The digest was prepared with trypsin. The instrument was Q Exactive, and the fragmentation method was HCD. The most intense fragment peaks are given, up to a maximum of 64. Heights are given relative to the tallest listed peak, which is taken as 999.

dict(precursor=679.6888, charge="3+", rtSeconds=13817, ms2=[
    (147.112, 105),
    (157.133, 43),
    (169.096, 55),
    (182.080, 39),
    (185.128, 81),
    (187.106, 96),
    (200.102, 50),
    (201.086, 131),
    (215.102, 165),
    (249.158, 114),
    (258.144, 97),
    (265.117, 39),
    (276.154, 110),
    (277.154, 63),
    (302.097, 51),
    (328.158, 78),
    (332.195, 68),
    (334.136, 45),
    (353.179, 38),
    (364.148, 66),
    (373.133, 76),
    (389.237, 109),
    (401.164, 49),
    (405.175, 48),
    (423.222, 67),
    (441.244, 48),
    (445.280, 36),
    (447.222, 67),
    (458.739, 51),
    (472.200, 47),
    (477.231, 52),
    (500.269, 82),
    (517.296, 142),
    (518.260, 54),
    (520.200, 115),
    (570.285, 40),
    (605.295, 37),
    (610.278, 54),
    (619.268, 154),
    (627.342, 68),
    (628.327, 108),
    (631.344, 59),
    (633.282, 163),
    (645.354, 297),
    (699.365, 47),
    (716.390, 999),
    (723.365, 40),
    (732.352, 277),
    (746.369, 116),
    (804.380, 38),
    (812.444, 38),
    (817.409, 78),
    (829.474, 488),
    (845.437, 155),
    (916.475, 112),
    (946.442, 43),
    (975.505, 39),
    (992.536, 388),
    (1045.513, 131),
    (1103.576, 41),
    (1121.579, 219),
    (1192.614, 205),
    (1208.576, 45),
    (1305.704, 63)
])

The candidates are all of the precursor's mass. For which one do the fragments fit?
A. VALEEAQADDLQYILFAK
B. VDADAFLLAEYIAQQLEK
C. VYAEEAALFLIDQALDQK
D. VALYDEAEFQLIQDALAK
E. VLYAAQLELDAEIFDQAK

Choose B, VDADAFLLAEYIAQQLEK. Matched b and y ion counts: 1 for A, 20 for B, 2 for C, 3 for D and 1 for E.

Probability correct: 99%
Annotated peaks:
y(1) 147.112
LA-CO internal 157.133
LA internal 185.128
a(2) 187.106
AQ internal 200.102
AE internal 201.086
b(2) 215.102
YI-CO internal 249.158
a(3) 258.144
y(2) 276.154
YI internal 277.154
DAD internal 302.097
AQQ internal 328.158
AFL internal 332.195
DAF internal 334.136
AEY internal 364.148
DADA internal 373.133
y(3) 389.237
b(4) 401.164
ADAF internal 405.175
IAQQ internal 441.244
AFLL internal 445.280
DAFL internal 447.222
b(5) 472.200
LAEY internal 477.231
y(4)-NH3 500.269
y(4) 517.296
b(6) 619.268
y(5)-H2O 627.342
y(5)-NH3 628.327
y(5) 645.354
y(6)-NH3 699.365
y(6) 716.390
b(7) 732.352
y(7)-NH3 812.444
y(7) 829.474
b(8) 845.437
b(9) 916.475
y(8)-NH3 975.505
y(8) 992.536
b(10) 1045.513
y(9)-H2O 1103.576
y(9) 1121.579
y(10) 1192.614
b(11) 1208.576
y(11) 1305.704